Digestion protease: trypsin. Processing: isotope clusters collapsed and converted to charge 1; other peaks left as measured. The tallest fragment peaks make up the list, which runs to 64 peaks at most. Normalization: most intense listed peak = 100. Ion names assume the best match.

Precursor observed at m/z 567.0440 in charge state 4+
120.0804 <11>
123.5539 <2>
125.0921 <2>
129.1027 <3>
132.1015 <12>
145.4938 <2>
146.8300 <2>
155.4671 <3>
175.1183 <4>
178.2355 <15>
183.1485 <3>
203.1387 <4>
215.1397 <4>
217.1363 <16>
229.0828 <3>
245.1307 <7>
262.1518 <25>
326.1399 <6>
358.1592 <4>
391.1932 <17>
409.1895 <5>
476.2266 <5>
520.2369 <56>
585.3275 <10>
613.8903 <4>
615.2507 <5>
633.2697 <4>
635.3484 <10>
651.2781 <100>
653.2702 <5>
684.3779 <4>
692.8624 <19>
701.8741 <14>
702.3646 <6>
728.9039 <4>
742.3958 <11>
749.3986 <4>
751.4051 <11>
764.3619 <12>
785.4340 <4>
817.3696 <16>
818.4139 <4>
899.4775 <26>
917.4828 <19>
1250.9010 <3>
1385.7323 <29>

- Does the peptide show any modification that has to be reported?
  No, there is none to report.

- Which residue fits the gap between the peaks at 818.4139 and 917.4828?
  The spacing comes out at 99.0689. That corresponds to valine (V), residue mass 99.0684.

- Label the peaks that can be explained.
  175.1183 (y1), 262.1518 (y2), 391.1932 (y3), 520.2369 (y4), 651.2781 (y5), 326.1399 (y5 2+), 764.3619 (y6), 818.4139 (b7), 917.4828 (b8), 701.8741 (b12 2+), 751.4051 (b13 2+), 633.2697 (y5-H2O), 476.2266 (b4-H2O), 899.4775 (b8-H2O), 635.3484 (b11-H2O 2+), 692.8624 (b12-H2O 2+), 742.3958 (b13-H2O 2+), 215.1397 (a2), 217.1363 (int. LM-CO), 245.1307 (int. LM), 358.1592 (int. LED)

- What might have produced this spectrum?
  {"ELNHPNIVKLEDVLMEESR": "very strong, 99%"}